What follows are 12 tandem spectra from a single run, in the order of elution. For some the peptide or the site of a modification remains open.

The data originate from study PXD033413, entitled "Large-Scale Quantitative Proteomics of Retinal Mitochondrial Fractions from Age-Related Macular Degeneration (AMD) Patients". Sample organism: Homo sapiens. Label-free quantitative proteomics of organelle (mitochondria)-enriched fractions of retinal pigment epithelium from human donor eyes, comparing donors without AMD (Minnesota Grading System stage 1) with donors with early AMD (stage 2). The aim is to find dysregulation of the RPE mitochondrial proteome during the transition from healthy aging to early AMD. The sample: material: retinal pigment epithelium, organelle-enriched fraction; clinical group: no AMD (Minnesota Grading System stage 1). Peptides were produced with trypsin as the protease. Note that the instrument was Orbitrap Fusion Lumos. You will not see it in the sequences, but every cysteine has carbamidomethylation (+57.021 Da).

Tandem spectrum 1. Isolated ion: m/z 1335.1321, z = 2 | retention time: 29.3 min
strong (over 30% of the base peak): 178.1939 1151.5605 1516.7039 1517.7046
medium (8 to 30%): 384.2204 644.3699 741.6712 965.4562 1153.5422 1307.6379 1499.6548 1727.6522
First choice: unknown
Observed mass: 2668.250 Da

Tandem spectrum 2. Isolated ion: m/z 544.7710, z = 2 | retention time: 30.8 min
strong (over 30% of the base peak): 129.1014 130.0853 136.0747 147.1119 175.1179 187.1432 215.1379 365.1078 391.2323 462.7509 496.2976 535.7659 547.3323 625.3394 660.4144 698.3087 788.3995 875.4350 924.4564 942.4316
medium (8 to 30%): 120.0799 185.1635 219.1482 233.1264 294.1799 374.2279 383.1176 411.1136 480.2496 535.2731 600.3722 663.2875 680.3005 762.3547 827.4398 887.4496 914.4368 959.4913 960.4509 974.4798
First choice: EDD[-18.0106]SIRPFK
Estimated confidence: leaning
Other possibilities: ED[-18.0106]DSIRPFK - doubtful
Same sequence; the site is what is uncertain.
Observed mass: 1087.527 Da
Matched peaks for the leading candidate:
mz,ion
120.0799,F immonium
129.1014,y1-H2O
130.0853,y1-NH3
147.1119,y1
294.1799,y2
374.2279,y6^2
391.2323,y3
411.1136,b4-H2O
480.2496,y8^2
535.7659,parent-H2O^2
547.3323,y4
660.4144,y5
680.3005,b6-H2O
698.3087,b6
827.4398,y7-NH3
914.4368,a8
942.4316,b8
959.4913,y8

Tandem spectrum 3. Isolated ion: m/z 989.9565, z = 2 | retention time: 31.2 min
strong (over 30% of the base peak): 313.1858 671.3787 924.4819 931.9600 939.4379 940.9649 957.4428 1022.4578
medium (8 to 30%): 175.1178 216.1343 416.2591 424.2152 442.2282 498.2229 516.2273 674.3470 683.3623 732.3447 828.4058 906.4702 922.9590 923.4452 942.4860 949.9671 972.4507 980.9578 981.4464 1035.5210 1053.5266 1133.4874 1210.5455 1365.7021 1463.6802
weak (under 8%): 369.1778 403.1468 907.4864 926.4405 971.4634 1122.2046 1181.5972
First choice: LGSEEPSKEPSS[+79.9663]PSAQLR
Estimated confidence: fairly confident
Other possibilities: LGSEEPSKEPS[+79.9663]SPSAQLR - doubtful
Same sequence; the site is what is uncertain.
Calculated monoisotopic mass: 1977.9045 Da
Observed mass: 1977.898 Da
Order not shown by the fragments: L1-E5, P6-K8, P10-S12, P13-A15, Q16-L17
Matched peaks for the leading candidate:
mz,ion
175.1178,y1
216.1343,int SK
313.1858,int PSK
369.1778,b4-H2O
403.1468,int GSEE
416.2591,y3
442.2282,int EPSK
516.2273,b5
671.3787,y6
683.3623,y13-H3PO4^2
732.3447,y13^2
828.4058,b8
924.4819,y9-H3PO4
939.4379,b9-H2O
940.9649,parent-H3PO4^2
957.4428,b9
981.4464,parent-NH3^2
1022.4578,y9
1053.5266,y10-H3PO4
1133.4874,y10-H2O
1210.5455,b12-H3PO4
1365.7021,y13-H3PO4
1463.6802,y13

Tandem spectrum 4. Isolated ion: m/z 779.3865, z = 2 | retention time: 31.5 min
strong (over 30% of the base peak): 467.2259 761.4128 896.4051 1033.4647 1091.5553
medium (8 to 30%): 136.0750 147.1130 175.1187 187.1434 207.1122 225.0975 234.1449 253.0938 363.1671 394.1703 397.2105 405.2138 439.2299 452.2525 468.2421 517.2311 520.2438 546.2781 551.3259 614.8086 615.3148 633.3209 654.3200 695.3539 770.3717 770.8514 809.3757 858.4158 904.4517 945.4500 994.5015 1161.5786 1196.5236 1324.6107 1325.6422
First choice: TLDHPPKDWAYSK
Estimated confidence: confident
Calculated monoisotopic mass: 1556.7623 Da
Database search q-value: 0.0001
Observed mass: 1556.758 Da
Order not shown by the fragments: T1-D3, P6-D8
Matched peaks:
mz,ion
136.0750,Y immonium
147.1130,y1
187.1434,a2
225.0975,int DH-CO
234.1449,y2
253.0938,int DH
397.2105,y3
439.2299,a4
467.2259,b4
468.2421,y4
546.2781,y9^2
614.8086,y10^2
654.3200,y5
695.3539,int PPKDWA
770.3717,parent-H2O^2
904.4517,b8
994.5015,y8
1091.5553,y9
1161.5786,b10
1324.6107,b11
1325.6422,y11-H2O

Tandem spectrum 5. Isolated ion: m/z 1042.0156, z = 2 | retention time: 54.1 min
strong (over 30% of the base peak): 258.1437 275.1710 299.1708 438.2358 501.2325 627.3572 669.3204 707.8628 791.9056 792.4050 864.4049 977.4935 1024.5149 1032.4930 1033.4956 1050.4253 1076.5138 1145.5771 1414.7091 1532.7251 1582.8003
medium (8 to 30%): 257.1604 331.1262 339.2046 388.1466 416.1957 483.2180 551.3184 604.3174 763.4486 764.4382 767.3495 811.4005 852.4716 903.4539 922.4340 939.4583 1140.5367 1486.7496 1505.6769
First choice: unidentified
Observed mass: 2082.017 Da

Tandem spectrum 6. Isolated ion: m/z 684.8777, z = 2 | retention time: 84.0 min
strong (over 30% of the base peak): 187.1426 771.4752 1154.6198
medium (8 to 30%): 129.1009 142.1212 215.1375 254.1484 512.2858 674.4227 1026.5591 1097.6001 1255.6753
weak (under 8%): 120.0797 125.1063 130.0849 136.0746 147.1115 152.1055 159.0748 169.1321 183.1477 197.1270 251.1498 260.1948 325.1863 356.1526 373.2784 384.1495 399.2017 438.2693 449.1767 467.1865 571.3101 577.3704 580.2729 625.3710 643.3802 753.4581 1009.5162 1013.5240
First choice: LTGAD[-18.0106]GTPPGFLLK
Estimated confidence: leaning
Other possibilities: LTGADGT[-18.0106]PPGFLLK - doubtful
Same sequence; the site is what is uncertain.
Observed mass: 1367.741 Da
Matched peaks for the leading candidate:
mz,ion
120.0797,F immonium
129.1009,y1-H2O
130.0849,y1-NH3
147.1115,y1
159.0748,int TG
187.1426,a2
197.1270,b2-H2O
215.1375,b2
254.1484,b3-H2O
260.1948,y2
325.1863,b4-H2O
373.2784,y3
399.2017,int PPGF
512.2858,int PPGFL
577.3704,y5
580.2729,b7-H2O
625.3710,int PPGFLL
674.4227,y6
771.4752,y7
1026.5591,y10
1097.6001,y11
1154.6198,y12
1255.6753,y13

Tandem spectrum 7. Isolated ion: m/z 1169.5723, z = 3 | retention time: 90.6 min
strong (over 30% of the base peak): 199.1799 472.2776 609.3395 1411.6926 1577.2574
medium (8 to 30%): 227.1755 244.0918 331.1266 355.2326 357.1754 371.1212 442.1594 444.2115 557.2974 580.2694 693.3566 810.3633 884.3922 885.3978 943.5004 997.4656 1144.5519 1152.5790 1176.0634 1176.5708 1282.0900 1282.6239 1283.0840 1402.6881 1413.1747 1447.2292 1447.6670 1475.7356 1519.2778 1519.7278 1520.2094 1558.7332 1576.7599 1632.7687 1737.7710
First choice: LLQDSGAPD[-18.0106]GTLNIIHGQHEAVNFICDHPDIK
Estimated confidence: doubtful
Other possibilities: LLQDSGAPDGT[-18.0106]LNIIHGQHEAVNFICDHPDIK - doubtful; LLQDSGAPDGTLNIIHGQHE[-18.0106]AVNFICDHPDIK - doubtful
Same sequence; the site is what is uncertain.
Observed mass: 3505.695 Da
Matched peaks for the leading candidate:
mz,ion
199.1799,a2
227.1755,b2
244.0918,int QD
331.1266,int QDS
355.2326,b3
357.1754,int LQD
444.2115,int LQDS
472.2776,y4
557.2974,b5
609.3395,y5
884.3922,y7
997.4656,y8
1144.5519,y9
1402.6881,y25-H2O^2
1411.6926,y25^2
1447.2292,y26^2
1475.7356,y27^2
1576.7599,y29^2
1577.2574,y29^2+i

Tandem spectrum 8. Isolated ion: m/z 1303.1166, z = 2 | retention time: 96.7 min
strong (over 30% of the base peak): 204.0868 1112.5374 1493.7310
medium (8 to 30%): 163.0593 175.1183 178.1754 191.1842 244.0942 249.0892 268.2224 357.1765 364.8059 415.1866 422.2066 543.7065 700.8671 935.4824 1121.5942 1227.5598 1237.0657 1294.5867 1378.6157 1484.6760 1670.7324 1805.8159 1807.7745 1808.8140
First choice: DQLVTQLHWQEN[+0.9840]GPTFSSTPYR
Estimated confidence: fairly confident
Calculated monoisotopic mass: 2604.2245 Da
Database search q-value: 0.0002
Observed mass: 2604.219 Da
Order not shown by the fragments: D1-Q2, V4-L7, Q10-E11, G13-Y21
Matched peaks:
mz,ion
175.1183,y1
244.0942,b2
357.1765,b3
935.4824,b8
1112.5374,y10
1121.5942,b9
1227.5598,y11
1294.5867,parent-NH3^2
1484.6760,y13
1493.7310,b12
1670.7324,y14
1807.7745,y15

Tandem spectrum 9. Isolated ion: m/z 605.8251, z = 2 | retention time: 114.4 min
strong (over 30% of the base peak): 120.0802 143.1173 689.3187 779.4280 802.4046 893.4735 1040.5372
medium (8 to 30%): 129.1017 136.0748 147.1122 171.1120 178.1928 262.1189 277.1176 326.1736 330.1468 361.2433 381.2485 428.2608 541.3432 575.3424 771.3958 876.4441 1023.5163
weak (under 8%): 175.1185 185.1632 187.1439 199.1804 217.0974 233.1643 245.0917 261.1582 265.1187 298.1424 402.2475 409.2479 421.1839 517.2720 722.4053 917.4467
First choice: GIFNGFS[+27.9949]VTLK
Estimated confidence: fairly confident
Calculated monoisotopic mass: 1209.6394 Da
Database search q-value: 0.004
Observed mass: 1209.636 Da
Order not shown by the fragments: G1-I2, S7-V8, T9-L10
Matched peaks:
mz,ion
120.0802,F immonium
129.1017,y1-H2O
143.1173,a2
147.1122,y1
171.1120,b2
233.1643,int IF-CO
261.1582,int IF
262.1189,int FN
361.2433,y3
575.3424,y5
722.4053,y6
779.4280,y7
876.4441,y8-NH3
893.4735,y8
1023.5163,y9-NH3
1040.5372,y9

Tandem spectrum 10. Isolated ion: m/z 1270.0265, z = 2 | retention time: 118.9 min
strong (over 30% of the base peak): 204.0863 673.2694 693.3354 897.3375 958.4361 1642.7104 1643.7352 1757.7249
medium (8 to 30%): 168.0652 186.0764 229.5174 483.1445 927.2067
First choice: HDDDWIDPTDMLNYDAASGTMR
Estimated confidence: tentative
Observed mass: 2538.038 Da
Matched peaks:
mz,ion
483.1445,b4
693.3354,y7
897.3375,b7
1642.7104,y15
1757.7249,y16

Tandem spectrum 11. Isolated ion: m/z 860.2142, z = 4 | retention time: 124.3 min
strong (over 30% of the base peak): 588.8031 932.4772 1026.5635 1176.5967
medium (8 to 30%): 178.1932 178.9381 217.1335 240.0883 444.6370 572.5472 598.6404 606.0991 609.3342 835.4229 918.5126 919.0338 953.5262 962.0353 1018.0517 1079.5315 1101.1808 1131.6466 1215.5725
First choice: KLPPLPS[+27.9949]LTSQPHQVLASEPIPFSDLQQVSR
Estimated confidence: doubtful
Other possibilities: KLPPLPSLTS[+27.9949]QPHQVLASEPIPFSDLQQVSR - doubtful; [+27.9949]-KLPPLPSLTSQPHQVLASEPIPFSDLQQVSR - doubtful
Same sequence; the site is what is uncertain.
Observed mass: 3436.828 Da
Matched peaks for the leading candidate:
mz,ion
588.8031,y10^2
918.5126,b17^2
932.4772,y8
953.5262,b18-NH3^2
962.0353,b18^2
1018.0517,b19-NH3^2
1026.5635,b19^2
1079.5315,y9
1131.6466,b21^2
1176.5967,y10

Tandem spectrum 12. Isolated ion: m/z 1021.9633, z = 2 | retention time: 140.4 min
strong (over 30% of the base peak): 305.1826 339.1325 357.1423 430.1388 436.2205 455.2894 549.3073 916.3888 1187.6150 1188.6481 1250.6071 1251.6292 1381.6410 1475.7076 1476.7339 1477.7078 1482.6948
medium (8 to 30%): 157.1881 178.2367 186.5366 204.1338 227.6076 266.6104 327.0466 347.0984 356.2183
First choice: ADCTITMAD[-18.0106]SDFLALMTGK
Estimated confidence: doubtful
Other possibilities: ADCTITMADSD[-18.0106]FLALMTGK - doubtful
Same sequence; the site is what is uncertain.
Observed mass: 2041.912 Da
Matched peaks for the leading candidate:
mz,ion
204.1338,y2
305.1826,y3
347.0984,b3
430.1388,b4-H2O
436.2205,y4
549.3073,y5
1250.6071,y12
1381.6410,y13
1482.6948,y14